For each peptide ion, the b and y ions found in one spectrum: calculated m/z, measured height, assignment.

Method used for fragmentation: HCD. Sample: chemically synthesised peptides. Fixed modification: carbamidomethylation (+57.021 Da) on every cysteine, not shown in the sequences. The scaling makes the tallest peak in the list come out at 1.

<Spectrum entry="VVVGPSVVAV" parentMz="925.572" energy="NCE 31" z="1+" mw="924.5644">
<mzs>199.144 298.213 355.234 452.287 539.319 571.345 628.366 638.387 727.435 737.456</mzs>
<intensities>0.38 0.20 0.39 0.11 1.00 0.23 0.17 0.73 0.13 0.16</intensities>
<annotation>"b2" "b3" "b4" "b5" "b6" "y6" "y7" "b7" "y8" "b8"</annotation>
</Spectrum>

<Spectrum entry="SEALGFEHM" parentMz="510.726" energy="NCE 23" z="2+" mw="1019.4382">
<mzs>150.058 217.082 287.117 288.119 367.171 401.203 402.689 416.160 458.225 467.210 563.228 605.293 620.250 733.334 734.336 804.371 871.394</mzs>
<intensities>0.03 0.75 0.06 0.72 0.02 0.17 0.06 0.05 0.03 0.02 0.11 0.01 1.00 0.46 0.15 1.00 0.02</intensities>
<annotation>"y1" "b2" "y2" "b3" "y6(2+)" "b4" "y7(2+)" "y3" "b5" "y8(2+)" "y4" "b6" "y5" "y6" "b7" "y7" "b8"</annotation>
</Spectrum>

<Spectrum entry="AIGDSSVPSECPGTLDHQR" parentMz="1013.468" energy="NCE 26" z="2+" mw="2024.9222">
<mzs>175.119 303.178 357.177 440.236 444.209 531.241 555.263 630.309 668.347 698.817 748.352 769.395 791.868 826.417 835.384 892.897 921.408 923.469 943.437 977.950 1083.500 1103.467 1212.543 1299.575 1396.627 1495.696</mzs>
<intensities>0.03 0.04 0.05 0.12 0.04 0.06 0.05 0.27 0.03 0.28 0.07 0.01 0.03 0.03 0.26 0.03 0.15 0.23 0.03 0.02 0.14 0.05 0.02 0.04 1.00 0.03</intensities>
<annotation>"y1" "y2" "b4" "y3" "b5" "b6" "y4" "b7" "y5" "y12(2+)" "y13(2+)" "y6" "y14(2+)" "y7" "y15(2+)" "y16(2+)" "y17(2+)" "y8" "b10" "y18(2+)" "y9" "b11" "y10" "y11" "y12" "y13"</annotation>
</Spectrum>

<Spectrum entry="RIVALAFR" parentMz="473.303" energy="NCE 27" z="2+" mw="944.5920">
<mzs>175.119 270.192 312.713 322.187 369.261 393.224 440.298 506.309 553.382 577.346 624.419 676.414 771.488 789.498</mzs>
<intensities>1.00 0.04 0.06 0.02 0.06 0.06 0.08 0.07 0.37 0.19 0.86 0.43 0.78 0.74</intensities>
<annotation>"y1" "b2" "b6(2+)" "y2" "b3" "y3" "b4" "y4" "b5" "y5" "b6" "y6" "b7" "y7"</annotation>
</Spectrum>

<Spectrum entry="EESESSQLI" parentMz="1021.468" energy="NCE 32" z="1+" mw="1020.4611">
<mzs>132.102 245.186 259.092 346.124 475.167 562.199 649.231 777.290 890.374</mzs>
<intensities>0.58 0.44 1.00 0.93 0.63 0.70 0.26 0.40 0.26</intensities>
<annotation>"y1" "y2" "b2" "b3" "b4" "b5" "b6" "b7" "b8"</annotation>
</Spectrum>

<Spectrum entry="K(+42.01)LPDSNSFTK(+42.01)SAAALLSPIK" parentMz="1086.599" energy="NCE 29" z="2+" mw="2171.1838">
<mzs>147.113 284.197 357.250 444.282 557.366 583.309 670.450 741.487 812.524 883.561 945.004 970.593 1001.546 1140.699 1241.746 1388.815 1475.847 1589.890 1676.922 1791.949 1889.001</mzs>
<intensities>0.03 0.15 0.17 0.19 0.07 0.02 0.07 0.07 0.08 0.08 1.00 0.24 0.07 0.11 0.20 0.11 0.10 0.05 0.04 0.02 0.14</intensities>
<annotation>"y1" "b2" "y3" "y4" "y5" "b5" "y6" "y7" "y8" "y9" "y18(2+)" "y10" "y19(2+)" "y11" "y12" "y13" "y14" "y15" "y16" "y17" "y18"</annotation>
</Spectrum>

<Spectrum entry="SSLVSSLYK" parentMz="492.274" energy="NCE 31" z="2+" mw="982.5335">
<mzs>147.113 175.071 288.155 310.176 387.224 510.292 597.324 696.393 809.477 896.509</mzs>
<intensities>0.11 0.27 0.21 0.31 0.08 0.11 0.93 1.00 0.49 0.08</intensities>
<annotation>"y1" "b2" "b3" "y2" "b4" "y4" "y5" "y6" "y7" "y8"</annotation>
</Spectrum>

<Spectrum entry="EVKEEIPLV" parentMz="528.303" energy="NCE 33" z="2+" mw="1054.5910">
<mzs>118.086 229.118 231.170 328.223 357.213 364.695 413.221 486.256 615.298 728.383 825.435 827.487 938.519</mzs>
<intensities>0.42 0.07 0.26 0.73 0.05 0.05 0.12 0.11 0.39 1.00 0.16 0.08 0.12</intensities>
<annotation>"y1" "b2" "y2" "y3" "b3" "b6(2+)" "b7(2+)" "b4" "b5" "b6" "b7" "y7" "b8"</annotation>
</Spectrum>